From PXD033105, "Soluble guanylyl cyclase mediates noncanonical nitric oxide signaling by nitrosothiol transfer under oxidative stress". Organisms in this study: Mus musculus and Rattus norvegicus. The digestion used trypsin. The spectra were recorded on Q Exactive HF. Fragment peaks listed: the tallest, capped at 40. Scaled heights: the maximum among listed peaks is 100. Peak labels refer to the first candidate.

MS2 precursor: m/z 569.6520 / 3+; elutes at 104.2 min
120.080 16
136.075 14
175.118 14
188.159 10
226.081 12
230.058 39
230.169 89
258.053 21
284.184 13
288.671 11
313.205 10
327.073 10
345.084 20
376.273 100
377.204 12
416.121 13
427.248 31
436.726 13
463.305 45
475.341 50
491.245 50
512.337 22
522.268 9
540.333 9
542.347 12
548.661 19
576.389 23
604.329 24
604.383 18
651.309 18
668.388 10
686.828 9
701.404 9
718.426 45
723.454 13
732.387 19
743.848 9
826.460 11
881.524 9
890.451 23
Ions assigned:
  376.273 y1 +K(tmt)
  475.341 y2 +V
  604.383 y3 +E
  718.426 y4 +N
  377.204 b1 +(tmt)-M(ox)
  491.245 b2 +N
  604.329 b3 +L
  732.387 b4 +Q
  890.451 b6 +TG
  701.404 y4-NH3
  427.248 b2-CH4SO
  540.333 b3-CH4SO
  668.388 b4-CH4SO
  826.460 b6-CH4SO
  230.169 tag ion
Match: (tmt)-M(ox)NLQTGVNEVK(tmt) (confidence 99%)
Calculated monoisotopic mass: 1705.9439 Da
Error: -5.7 ppm
Share of listed intensity explained: 55%
Neutral mass: 1705.934 Da
Residues whose order the peaks leave open: T5-G6